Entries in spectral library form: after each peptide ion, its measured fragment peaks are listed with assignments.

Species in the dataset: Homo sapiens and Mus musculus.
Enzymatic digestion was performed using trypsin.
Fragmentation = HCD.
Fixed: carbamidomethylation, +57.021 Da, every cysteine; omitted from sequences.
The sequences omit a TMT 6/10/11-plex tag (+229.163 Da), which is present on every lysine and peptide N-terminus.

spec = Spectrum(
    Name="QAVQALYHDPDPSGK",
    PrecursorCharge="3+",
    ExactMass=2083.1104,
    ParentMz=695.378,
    mz_array=[110.071,136.075,175.118,176.159,181.108,185.092,213.087,230.170,235.082,250.673,253.093,264.670,273.134,301.129,309.194,315.260,328.113,328.700,330.234,343.254,358.228,364.219,376.275,401.269,416.156,429.265,433.297,450.244,451.249,460.255,465.172,500.338,520.329,528.334,529.242,541.280,556.823,570.822,592.341,599.370,600.282,616.378,617.381,628.336,656.393,663.418,686.379,686.892,699.435,727.428,732.408,734.374,812.516,829.460,840.512,944.484,975.578,1003.575,1047.512,1081.545,1231.642,1232.648,1235.649,1255.660],
    intensity_array=[24,13,4,2,4,4,4,25,2,2,26,4,3,7,6,2,2,9,3,3,10,9,9,2,12,14,9,2,3,2,3,2,11,20,2,2,2,3,2,5,2,3,100,10,30,3,2,2,3,52,5,2,4,31,42,5,5,20,2,2,3,5,2,2],
    ion=["immonium H","immonium Y","","","","int. PS","int. DP","intact tag","","","int. HD","","int. YH-28","int. YH","y4^2+","","int. DPD","","a1","","b1","","y1","a2","int. YHD","b2","y2","","","","int. HDPD","a3","y3","b3","int. LYHD","y8^2+","","b8^2+","","y4-18","","","y4","b9^2+","b4","","","","a5","b5","y5","b11^2+","a6","y6","b6","y7","a7","b7","","y8","","","","b9"]
)
Chance of being right: 99%

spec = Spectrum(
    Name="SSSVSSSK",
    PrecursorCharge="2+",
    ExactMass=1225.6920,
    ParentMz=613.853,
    mz_array=[110.071,118.838,173.149,176.159,186.153,188.159,230.170,248.180,289.207,317.202,330.270,331.217,376.229,376.276,386.225,404.233,446.312,463.306,473.255,480.247,491.266,532.329,534.339,535.285,550.339,560.323,562.340,572.323,580.833,581.328,581.833,590.335,595.841,598.847,604.847,637.371,649.371,677.365,736.432,737.453,746.373,764.396,792.387,805.452,823.467,833.419,851.427,869.436,910.500,912.456,997.534,1005.530,1006.541,1033.550,1036.558,1039.559,1050.547,1051.555,1053.568,1054.558,1068.569,1069.569,1071.578,1072.579],
    intensity_array=[2,3,6,7,5,5,100,5,11,23,2,3,3,20,3,14,2,15,3,2,28,2,2,2,19,3,12,5,4,7,31,23,6,15,26,44,2,14,12,3,3,10,2,2,16,3,9,13,18,3,29,3,3,3,2,3,3,10,6,8,46,92,51,69],
    ion=["","","","","","","intact tag","","a1","b1","","","","y1","b2-18","b2","","y2","b3-18","","b3","y3-18","","","y3","","a4","b4-18","","","","b4","","","prec-18^2+","y4","a5","b5","y5","","","b6","","y6-18","y6","b7-18","b7","","y7","","","","","","","","","","","","","","",""]
)
Chance of being right: 99%

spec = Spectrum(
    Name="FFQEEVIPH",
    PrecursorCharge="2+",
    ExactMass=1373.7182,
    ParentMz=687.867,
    mz_array=[110.071,116.071,120.081,156.077,166.061,166.086,175.119,191.129,207.124,230.170,235.119,241.082,253.105,253.130,259.093,326.687,345.198,349.244,352.115,366.214,376.276,377.239,391.207,458.281,496.312,524.307,528.755,529.257,541.333,551.788,565.283,565.785,572.363,583.286,583.785,597.281,597.783,601.358,624.372,629.804,630.308,631.394,652.366,661.805,662.307,670.408,718.348,718.849,753.416,781.408,882.457,893.426,909.457,910.450,981.524,992.504,993.491,1008.530,1009.518,1030.615,1094.614,1122.603,1216.683,1217.679],
    intensity_array=[14,2,5,56,4,4,2,2,4,17,74,3,2,78,2,2,4,4,2,2,6,13,2,2,2,15,2,3,2,2,2,2,2,2,2,2,3,2,3,3,3,1,17,4,6,3,2,3,5,29,17,2,2,100,17,3,2,2,56,2,4,12,2,3],
    ion=["immonium H","","immonium F","y1","","","","","","intact tag","y2-18","int. EE-18","","y2","int. EE","","","a1","","y3","","b1","","","a2","b2","","","","","","","","","","","","","a3","","","","b3","","","","","","a4","b4","a5","b5-17","","b5","a6","","","","b6","","a7","b7","",""]
)
Chance of being right: 99%